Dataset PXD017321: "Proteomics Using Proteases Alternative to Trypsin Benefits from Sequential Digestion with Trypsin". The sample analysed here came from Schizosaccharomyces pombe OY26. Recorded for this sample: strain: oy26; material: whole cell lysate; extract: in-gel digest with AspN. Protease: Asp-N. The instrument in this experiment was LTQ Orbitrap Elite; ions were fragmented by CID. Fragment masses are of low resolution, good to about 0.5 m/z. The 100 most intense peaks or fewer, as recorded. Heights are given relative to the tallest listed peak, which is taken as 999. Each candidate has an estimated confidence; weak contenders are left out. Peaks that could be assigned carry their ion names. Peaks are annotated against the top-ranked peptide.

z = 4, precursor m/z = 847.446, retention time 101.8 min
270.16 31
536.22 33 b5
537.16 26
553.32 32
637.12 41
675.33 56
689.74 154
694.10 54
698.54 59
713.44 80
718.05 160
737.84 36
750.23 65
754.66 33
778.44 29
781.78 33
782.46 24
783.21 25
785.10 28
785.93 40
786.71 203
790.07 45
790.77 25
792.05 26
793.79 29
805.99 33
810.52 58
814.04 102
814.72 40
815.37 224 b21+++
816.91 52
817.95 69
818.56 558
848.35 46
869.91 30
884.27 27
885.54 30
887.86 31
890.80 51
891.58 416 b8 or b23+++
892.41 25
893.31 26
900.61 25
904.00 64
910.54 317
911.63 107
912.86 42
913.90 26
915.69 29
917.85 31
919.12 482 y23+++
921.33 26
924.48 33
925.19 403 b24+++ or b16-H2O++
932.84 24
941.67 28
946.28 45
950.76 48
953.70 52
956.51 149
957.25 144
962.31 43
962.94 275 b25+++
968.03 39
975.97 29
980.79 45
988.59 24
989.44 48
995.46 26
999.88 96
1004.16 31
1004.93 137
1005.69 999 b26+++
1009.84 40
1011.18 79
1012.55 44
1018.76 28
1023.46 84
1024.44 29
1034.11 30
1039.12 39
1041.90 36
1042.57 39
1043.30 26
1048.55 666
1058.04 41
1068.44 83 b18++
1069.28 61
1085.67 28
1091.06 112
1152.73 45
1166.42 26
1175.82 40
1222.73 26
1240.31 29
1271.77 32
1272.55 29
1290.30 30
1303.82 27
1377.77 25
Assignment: DTAFTPEERQKFEISSRLPPIVETLQQQV
Conf.: 99%
Monoisotopic mass: 3385.7518 Da | Matched intensity: 33% | Bond coverage: 6 of 28 | Protein: NAD-dependent malic enzyme (mae2, P40375) | Protein's organism: Schizosaccharomyces pombe | Measured neutral mass: 3385.755 Da